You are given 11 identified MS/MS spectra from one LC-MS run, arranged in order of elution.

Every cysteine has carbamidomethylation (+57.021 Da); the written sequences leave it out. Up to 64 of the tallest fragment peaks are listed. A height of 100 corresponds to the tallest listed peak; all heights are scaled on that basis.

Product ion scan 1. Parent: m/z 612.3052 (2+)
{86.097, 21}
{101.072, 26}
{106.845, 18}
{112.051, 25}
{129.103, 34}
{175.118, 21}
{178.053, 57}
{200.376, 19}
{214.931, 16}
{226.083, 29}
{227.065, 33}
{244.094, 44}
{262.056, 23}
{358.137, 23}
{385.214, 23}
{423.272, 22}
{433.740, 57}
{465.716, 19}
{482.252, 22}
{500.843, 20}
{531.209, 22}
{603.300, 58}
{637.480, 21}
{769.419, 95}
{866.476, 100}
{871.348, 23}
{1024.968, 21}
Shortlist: {"QDNPPPSNNIK": "90%"}
Fragment ions:
imm L/I	86.097
a1	101.072
y1-H2O	129.103
b2-H2O	226.083
b2-NH3	227.065
b2	244.094
b3	358.137
y7++	385.214
y8++	433.740
y9-NH3++	482.252
parent-H2O++	603.300
y7	769.419
y8	866.476

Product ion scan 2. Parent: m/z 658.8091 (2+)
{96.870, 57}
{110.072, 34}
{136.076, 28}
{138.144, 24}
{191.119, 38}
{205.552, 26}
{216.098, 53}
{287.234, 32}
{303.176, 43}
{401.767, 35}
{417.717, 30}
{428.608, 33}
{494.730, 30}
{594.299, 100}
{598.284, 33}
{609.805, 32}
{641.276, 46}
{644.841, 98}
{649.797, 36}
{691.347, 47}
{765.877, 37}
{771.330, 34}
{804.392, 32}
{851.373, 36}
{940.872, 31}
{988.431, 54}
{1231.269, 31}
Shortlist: {"NTLHCPVSCTK": "99%"}
Fragment ions:
imm H	110.072
b2	216.098
y8++	494.730
y5	594.299
parent-H2O++	649.797
y6	691.347
b7-H2O	804.392
y7	851.373
y8	988.431

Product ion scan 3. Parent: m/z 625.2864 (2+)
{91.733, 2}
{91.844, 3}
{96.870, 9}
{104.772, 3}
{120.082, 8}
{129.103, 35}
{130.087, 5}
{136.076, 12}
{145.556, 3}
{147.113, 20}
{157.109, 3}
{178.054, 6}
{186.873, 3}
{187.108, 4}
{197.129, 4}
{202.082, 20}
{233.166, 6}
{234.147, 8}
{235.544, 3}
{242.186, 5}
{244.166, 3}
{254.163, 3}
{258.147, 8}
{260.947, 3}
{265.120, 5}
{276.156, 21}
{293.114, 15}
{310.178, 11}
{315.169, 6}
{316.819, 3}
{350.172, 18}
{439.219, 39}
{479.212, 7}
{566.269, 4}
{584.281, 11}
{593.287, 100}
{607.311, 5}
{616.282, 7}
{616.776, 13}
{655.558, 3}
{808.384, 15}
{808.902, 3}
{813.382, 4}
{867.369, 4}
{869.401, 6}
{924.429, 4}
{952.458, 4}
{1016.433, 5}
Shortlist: {"RPEWNEGM[Oxidation]SK": "90%"}
Fragment ions:
y1-H2O	129.103
y1-NH3	130.087
y1	147.113
y2	234.147
b2	254.163
parent-CH4SO++	593.287
parent-H2O++	616.282
parent-NH3++	616.776
y7	867.369
b7	869.401
b8	1016.433

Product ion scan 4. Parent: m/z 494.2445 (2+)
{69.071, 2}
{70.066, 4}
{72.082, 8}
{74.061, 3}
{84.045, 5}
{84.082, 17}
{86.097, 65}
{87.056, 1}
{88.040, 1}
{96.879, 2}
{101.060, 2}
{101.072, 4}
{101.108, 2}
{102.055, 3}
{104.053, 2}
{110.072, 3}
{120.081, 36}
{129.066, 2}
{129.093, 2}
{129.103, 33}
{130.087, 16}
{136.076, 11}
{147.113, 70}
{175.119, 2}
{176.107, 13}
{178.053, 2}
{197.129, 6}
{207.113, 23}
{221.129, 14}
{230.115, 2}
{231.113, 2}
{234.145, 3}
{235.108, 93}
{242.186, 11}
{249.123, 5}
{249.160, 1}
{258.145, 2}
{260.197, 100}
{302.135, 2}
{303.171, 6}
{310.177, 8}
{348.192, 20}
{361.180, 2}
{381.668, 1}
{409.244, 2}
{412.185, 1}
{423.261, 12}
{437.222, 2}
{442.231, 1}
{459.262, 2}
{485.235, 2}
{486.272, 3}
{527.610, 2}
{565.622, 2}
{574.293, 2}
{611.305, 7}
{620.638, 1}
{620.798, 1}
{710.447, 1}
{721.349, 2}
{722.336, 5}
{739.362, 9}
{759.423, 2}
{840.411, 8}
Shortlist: {"FTQSDVYK": "99%"}
Fragment ions:
imm V	72.082
imm T	74.061
imm Q-NH3	84.045
imm K-NH3	84.082
imm D	88.040
imm Q	101.072
imm K	101.108
imm F	120.081
y1-H2O	129.103
y1-NH3	130.087
imm Y	136.076
y1	147.113
a2	221.129
b2-H2O	231.113
b2	249.123
internal SDV	302.135
y2	310.177
y6-H2O++	361.180
y3	409.244
parent-H2O++	485.235
y5	611.305
y6-H2O	721.349
y6-NH3	722.336
y6	739.362
y7	840.411

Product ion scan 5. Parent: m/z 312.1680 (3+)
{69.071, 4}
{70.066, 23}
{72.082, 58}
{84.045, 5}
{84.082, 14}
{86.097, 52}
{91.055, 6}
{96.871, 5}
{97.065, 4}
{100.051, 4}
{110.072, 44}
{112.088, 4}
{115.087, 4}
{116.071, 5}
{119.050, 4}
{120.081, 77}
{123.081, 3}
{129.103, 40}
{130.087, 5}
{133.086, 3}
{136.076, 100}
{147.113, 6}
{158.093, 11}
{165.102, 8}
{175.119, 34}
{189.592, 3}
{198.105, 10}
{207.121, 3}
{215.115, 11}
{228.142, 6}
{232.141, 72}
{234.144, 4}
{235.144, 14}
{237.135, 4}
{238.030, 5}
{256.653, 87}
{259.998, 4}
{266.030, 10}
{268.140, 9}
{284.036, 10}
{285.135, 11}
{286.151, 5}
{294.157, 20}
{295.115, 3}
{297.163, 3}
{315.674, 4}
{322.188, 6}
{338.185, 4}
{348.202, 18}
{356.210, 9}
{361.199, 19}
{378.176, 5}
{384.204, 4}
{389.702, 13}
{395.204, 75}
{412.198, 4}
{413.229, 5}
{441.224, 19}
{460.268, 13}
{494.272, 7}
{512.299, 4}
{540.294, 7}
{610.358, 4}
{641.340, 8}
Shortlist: {"GVHFVYGR": "99%"}
Fragment ions:
imm V	72.082
imm H	110.072
imm R-NH3	112.088
imm F	120.081
a2	129.103
imm Y	136.076
y1-NH3	158.093
y1	175.119
y3-NH3++	189.592
y3++	198.105
y2-NH3	215.115
y2	232.141
internal VH	237.135
internal HF	285.135
b3	294.157
y3-NH3	378.176
internal VHF	384.204
y6++	389.702
y3	395.204
a4	413.229
b4	441.224
y4	494.272
a5	512.299
b5	540.294
y5	641.340

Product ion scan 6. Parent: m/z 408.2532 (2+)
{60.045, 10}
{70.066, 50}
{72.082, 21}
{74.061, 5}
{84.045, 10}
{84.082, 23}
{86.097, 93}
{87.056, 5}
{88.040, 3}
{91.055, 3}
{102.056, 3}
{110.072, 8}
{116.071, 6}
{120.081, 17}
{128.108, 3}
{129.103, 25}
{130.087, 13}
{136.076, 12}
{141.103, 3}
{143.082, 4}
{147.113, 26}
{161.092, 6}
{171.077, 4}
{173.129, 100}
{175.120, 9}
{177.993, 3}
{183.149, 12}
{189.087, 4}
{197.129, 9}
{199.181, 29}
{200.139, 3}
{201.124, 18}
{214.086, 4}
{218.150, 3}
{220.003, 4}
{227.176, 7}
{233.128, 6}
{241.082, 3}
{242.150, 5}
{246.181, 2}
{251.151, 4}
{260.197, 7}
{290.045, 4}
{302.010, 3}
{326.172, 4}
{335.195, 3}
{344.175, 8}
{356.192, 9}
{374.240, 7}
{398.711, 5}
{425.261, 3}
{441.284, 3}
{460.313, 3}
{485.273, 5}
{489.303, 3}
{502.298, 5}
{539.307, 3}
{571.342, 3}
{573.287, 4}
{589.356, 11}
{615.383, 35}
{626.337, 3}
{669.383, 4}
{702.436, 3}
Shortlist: {"SILQNIK": "95%"}
Fragment ions:
a1	60.045
imm Q-NH3	84.045
imm K-NH3	84.082
imm L/I	86.097
imm N	87.056
y1-H2O	129.103
y1-NH3	130.087
y1	147.113
a2	173.129
internal IL-CO	199.181
b2	201.124
internal IL	227.176
internal LQ	242.150
y2	260.197
internal LQN	356.192
y3	374.240
y4-NH3	485.273
y4	502.298
y5	615.383

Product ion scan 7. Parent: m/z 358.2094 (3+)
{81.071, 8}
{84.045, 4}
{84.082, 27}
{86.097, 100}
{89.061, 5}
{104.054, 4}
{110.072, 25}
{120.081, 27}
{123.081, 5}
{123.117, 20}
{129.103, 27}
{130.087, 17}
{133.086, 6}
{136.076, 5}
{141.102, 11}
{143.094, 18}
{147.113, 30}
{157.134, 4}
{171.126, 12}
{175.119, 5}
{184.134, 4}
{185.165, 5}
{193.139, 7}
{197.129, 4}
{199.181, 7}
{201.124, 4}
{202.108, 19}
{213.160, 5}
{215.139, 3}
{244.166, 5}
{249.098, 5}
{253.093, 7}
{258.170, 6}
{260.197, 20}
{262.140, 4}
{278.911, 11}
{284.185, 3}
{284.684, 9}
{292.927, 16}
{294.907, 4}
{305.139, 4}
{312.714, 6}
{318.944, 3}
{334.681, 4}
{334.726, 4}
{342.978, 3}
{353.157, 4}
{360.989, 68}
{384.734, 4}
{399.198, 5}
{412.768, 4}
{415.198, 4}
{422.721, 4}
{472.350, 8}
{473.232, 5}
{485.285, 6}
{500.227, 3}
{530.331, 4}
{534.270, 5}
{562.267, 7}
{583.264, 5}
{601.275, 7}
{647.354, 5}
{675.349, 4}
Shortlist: {"SQHFTIVLK": "99%"}
Fragment ions:
imm Q-NH3	84.045
imm K-NH3	84.082
imm L/I	86.097
imm H	110.072
imm F	120.081
y1-H2O	129.103
y1-NH3	130.087
y1	147.113
y2	260.197
b3	353.157
y4	472.350
b4	500.227
b5-H2O	583.264
b5	601.275

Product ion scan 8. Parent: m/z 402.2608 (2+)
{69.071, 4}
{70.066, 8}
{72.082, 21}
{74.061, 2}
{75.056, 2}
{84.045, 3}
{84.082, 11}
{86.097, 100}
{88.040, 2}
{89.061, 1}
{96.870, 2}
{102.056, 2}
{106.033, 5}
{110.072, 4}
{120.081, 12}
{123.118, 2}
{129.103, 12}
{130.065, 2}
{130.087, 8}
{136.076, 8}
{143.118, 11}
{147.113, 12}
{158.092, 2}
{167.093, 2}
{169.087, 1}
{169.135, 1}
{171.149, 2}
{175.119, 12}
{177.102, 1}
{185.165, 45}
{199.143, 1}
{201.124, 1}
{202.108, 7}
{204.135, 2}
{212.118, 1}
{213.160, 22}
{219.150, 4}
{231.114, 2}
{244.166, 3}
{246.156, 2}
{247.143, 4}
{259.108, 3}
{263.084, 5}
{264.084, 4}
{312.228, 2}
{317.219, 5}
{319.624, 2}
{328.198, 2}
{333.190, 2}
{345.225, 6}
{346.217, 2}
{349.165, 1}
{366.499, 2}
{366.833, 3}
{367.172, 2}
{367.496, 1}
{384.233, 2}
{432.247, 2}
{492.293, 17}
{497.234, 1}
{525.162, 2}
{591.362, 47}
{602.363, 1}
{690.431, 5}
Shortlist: {"IVVFVAR": "99%"}
Fragment ions:
imm V	72.082
imm L/I	86.097
imm F	120.081
y1-NH3	158.092
internal VV-CO	171.149
y1	175.119
a2	185.165
internal VV	199.143
b2	213.160
internal VF-CO	219.150
y2	246.156
internal VF	247.143
b3	312.228
y3-NH3	328.198
y3	345.225
y4	492.293
y5	591.362
y6	690.431

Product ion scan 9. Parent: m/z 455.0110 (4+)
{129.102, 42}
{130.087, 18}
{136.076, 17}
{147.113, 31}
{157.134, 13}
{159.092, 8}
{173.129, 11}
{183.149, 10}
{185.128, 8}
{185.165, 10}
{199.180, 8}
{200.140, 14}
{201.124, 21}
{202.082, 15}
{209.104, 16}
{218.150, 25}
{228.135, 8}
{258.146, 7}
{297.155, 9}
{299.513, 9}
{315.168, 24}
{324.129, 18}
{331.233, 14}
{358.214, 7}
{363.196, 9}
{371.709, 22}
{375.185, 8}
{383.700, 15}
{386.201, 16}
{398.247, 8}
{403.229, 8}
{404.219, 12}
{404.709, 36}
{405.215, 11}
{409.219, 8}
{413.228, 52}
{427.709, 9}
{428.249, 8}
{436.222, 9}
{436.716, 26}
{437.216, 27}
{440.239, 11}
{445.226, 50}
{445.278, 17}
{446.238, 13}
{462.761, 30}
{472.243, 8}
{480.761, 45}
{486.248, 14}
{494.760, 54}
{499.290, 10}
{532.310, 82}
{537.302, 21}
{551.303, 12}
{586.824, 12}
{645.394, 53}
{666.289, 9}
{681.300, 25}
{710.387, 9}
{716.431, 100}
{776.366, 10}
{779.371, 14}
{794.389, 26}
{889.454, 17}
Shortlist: {"KKENELM[Oxidation]VLALSNLAK": "99%"}
Fragment ions:
b2++	129.102
y1-NH3	130.087
y1	147.113
internal LA-CO	157.134
internal LA	185.128
y2-H2O	200.140
y2-NH3	201.124
internal SN	202.082
y2	218.150
internal NL	228.135
y5-NH3++	258.146
b7+++	297.155
b5++	315.168
y3	331.233
b6-NH3++	363.196
b6++	371.709
internal ALSN	386.201
y4-NH3	428.249
b7-H2O++	436.222
b7-NH3++	436.716
b7-NH3++ iso1	437.216
b7++	445.226
y4	445.278
b8-NH3++	486.248
b8++	494.760
y5	532.310
b9++	551.303
b10++	586.824
y6	645.394
y7	716.431
b7	889.454

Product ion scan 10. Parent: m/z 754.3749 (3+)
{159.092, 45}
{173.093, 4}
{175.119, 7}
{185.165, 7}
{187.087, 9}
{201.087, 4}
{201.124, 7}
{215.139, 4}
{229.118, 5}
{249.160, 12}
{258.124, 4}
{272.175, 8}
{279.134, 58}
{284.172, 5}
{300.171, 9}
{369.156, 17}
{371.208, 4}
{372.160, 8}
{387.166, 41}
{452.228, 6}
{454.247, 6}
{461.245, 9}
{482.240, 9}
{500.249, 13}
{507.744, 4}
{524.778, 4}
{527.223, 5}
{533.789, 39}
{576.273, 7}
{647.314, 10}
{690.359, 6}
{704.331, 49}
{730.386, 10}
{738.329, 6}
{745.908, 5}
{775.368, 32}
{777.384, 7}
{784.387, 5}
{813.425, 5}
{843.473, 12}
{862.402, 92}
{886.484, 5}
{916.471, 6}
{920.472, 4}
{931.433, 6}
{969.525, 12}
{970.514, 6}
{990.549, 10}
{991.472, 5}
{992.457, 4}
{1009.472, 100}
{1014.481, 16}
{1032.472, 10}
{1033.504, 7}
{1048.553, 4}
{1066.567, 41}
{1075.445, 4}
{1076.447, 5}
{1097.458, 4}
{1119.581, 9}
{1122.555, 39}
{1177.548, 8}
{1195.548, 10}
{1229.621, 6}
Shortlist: {"YIAAHNNFTYPGVETWLHK": "90%"}
Fragment ions:
imm W	159.092
a2	249.160
y2	284.172
b9-H2O++	507.744
y9-H2O++	524.778
y9++	533.789
y12-H2O++	730.386
b7	784.387
y6	813.425
b8	931.433
y8	969.525
b9-H2O	1014.481
b9	1032.472
y9-H2O	1048.553
y9	1066.567
b10-H2O	1177.548
b10	1195.548
y10	1229.621

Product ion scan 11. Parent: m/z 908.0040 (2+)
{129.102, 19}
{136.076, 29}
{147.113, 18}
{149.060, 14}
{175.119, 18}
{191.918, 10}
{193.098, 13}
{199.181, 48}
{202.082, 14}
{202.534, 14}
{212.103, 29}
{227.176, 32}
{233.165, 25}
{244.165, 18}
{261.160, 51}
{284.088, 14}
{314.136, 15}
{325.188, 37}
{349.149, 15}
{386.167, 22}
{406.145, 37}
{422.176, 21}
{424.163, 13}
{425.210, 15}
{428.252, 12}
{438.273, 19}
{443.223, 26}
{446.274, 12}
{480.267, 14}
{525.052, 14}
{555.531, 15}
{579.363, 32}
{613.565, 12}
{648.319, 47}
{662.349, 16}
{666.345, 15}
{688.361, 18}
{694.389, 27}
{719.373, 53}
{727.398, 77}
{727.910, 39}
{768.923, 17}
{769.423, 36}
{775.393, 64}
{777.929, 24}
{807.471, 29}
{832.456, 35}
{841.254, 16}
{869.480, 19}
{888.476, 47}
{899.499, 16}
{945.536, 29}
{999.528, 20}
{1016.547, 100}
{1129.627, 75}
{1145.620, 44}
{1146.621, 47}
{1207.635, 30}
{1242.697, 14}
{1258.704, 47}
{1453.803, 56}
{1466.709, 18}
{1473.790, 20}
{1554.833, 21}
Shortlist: {"IFTPNLLQISAAELER": "99%"}
Fragment ions:
y1	175.119
a2	233.165
b2	261.160
internal PNL	325.188
internal PNLL	438.273
y6	688.361
y13++	727.398
y14-H2O++	768.923
y14-NH3++	769.423
y7	775.393
y14++	777.929
y8	888.476
parent-NH3++	899.499
y9-NH3	999.528
y9	1016.547
y10	1129.627
y11	1242.697
y13	1453.803
y14	1554.833

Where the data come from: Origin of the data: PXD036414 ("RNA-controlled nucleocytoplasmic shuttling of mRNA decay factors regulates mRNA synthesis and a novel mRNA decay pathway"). The origin of the sample is Saccharomyces cerevisiae. Sample details: treatment: anti-FLAG pull-down (bait Xrn1-FLAG); extract: SDS-PAGE in-gel tryptic digest. The peptides come from proteins digested with trypsin. Tandem mass spectra were obtained on Q Exactive by means of HCD fragmentation.